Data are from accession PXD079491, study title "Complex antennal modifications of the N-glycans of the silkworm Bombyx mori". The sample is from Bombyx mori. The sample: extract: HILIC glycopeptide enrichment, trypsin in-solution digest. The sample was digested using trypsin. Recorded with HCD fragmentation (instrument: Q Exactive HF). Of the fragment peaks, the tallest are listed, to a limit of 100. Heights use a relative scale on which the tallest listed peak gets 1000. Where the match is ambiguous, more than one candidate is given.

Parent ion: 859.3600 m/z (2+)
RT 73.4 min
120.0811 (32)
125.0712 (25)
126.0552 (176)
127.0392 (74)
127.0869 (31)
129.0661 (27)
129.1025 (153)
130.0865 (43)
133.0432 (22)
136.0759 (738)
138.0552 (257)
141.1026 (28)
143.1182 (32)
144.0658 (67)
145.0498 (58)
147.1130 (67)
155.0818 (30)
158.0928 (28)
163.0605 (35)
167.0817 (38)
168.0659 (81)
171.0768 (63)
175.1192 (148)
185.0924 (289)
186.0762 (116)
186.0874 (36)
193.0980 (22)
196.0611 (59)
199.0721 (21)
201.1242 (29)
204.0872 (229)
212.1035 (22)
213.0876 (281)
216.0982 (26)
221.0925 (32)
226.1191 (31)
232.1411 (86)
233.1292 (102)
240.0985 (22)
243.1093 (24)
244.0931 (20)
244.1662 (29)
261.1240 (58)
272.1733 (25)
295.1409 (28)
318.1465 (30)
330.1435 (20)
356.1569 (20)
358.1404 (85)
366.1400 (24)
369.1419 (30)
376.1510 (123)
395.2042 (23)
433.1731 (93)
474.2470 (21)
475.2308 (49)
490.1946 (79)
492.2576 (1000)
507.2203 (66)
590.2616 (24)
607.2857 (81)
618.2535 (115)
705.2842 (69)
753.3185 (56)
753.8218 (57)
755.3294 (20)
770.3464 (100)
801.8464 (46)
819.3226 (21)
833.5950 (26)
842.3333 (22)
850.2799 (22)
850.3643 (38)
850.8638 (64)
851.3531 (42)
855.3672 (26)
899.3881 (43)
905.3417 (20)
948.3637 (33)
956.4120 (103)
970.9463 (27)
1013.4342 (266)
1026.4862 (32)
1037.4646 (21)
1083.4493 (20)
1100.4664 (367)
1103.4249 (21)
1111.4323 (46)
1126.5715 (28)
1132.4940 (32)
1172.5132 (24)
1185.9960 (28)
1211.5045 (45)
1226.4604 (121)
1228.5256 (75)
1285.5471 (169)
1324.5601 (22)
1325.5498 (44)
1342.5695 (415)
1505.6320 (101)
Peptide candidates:
* DPYGGQSGGEYDPYGR 99%
PTMs: none
Calculated monoisotopic mass: 1716.7016 Da
Matched intensity: 70%
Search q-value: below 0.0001
Precursor neutral mass: 1716.705 Da
Order not shown by the fragments: none
Fragment matches: 175.1192 -> y(1) | 232.1411 -> y(2) | 395.2042 -> y(3) | 492.2576 -> y(4) | 607.2857 -> y(5) | 770.3464 -> y(6) | 899.3881 -> y(7) | 956.4120 -> y(8) | 1013.4342 -> y(9) | 507.2203 -> y(9)²⁺ | 1100.4664 -> y(10) | 1228.5256 -> y(11) | 1285.5471 -> y(12) | 1342.5695 -> y(13) | 1505.6320 -> y(14) | 753.3185 -> y(14)²⁺ | 801.8464 -> y(15)²⁺ | 213.0876 -> b(2) | 376.1510 -> b(3) | 433.1731 -> b(4) | 490.1946 -> b(5) | 618.2535 -> b(6) | 705.2842 -> b(7) | 819.3226 -> b(9) | 948.3637 -> b(10) | 1111.4323 -> b(11) | 1226.4604 -> b(12) | 158.0928 -> y(1)-NH3 | 474.2470 -> y(4)-H2O | 475.2308 -> y(4)-NH3 | 590.2616 -> y(5)-NH3 | 1083.4493 -> y(10)-NH3 | 1211.5045 -> y(11)-NH3 | 1324.5601 -> y(13)-H2O | 1325.5498 -> y(13)-NH3 | 358.1404 -> b(3)-H2O | 185.0924 -> a(2) | 186.0874 -> int(GQ) | 193.0980 -> int(YG-CO) | 216.0982 -> int(QS) | 221.0925 -> int(YG) | 233.1292 -> int(PY-CO) | 243.1093 -> int(GGQ) | 244.0931 -> int(GGE) | 261.1240 -> int(PY) | 318.1465 -> int(PYG) | 330.1435 -> int(GGQS) | 136.0759 -> Y immonium | 753.8218 -> y(14)²⁺ 13C